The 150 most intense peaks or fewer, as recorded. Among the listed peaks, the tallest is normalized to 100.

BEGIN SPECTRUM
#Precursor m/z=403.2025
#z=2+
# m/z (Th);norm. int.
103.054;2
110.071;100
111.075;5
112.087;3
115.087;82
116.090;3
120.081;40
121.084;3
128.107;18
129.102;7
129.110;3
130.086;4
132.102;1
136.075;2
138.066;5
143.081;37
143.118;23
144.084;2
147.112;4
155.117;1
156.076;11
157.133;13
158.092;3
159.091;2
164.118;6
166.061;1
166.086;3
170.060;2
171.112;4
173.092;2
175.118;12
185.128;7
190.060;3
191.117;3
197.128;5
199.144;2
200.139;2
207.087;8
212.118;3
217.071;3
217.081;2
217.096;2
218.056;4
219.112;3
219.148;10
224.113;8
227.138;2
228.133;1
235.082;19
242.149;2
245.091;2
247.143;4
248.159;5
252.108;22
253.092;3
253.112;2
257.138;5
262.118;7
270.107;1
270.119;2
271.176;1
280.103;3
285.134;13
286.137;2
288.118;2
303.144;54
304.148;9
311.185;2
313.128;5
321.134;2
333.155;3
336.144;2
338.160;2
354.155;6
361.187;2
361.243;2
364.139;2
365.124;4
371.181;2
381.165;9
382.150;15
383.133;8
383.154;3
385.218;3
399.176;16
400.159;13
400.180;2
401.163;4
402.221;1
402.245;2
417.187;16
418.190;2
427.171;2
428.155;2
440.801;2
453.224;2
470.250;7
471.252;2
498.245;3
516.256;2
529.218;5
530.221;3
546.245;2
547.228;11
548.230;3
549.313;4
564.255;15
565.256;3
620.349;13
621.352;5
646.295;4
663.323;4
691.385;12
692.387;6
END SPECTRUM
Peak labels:
y1+: 166.086
y2+: 303.144
y3+: 417.187
y4+: 564.255
y5+: 663.323
b2+: 143.081
b3+: 242.149
y2-H2O+: 285.134
y3-H2O+: 399.176
y3-NH3+: 400.159
y4-H2O+: 546.245
y4-NH3+: 547.228
y5-NH3+: 646.295
a2+: 115.087
int(AV-CO): 143.118
int(AV): 171.112
int(VF-CO): 219.148
int(NH-CO): 224.113
int(VF): 247.143
int(NH): 252.108
int(FN): 262.118
int(VFN): 361.187
int(VFNH): 498.245
imm. H: 110.071
imm. F: 120.081
imm. H isotope: 111.075
a2+ isotope: 116.090
imm. F isotope: 121.084
b2+ isotope: 144.084
int(NH) isotope: 253.112
y2-H2O+ isotope: 286.137
y2+ isotope: 304.148
y3-H2O+ isotope: 400.180
y3-NH3+ isotope: 401.163
y3+ isotope: 418.190
y4-NH3+ isotope: 548.230
y4+ isotope: 565.256
Possible peptides: {"AAVFNHF": "95%"}
Modified residues: none; Formula: C39H52N10O9; Calculated monoisotopic mass: 804.3919 Da; Bond coverage: 5 of 6; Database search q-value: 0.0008; Source protein: Complement C3 (C3, P01026); Peptide ends: one end was not made by the enzyme; Order not fixed by the main ion series: none

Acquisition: This one is from Rattus norvegicus. Conditions of this sample: method: nanoLC-MS/MS, data-dependent acquisition, label-free. The digesting enzyme was trypsin.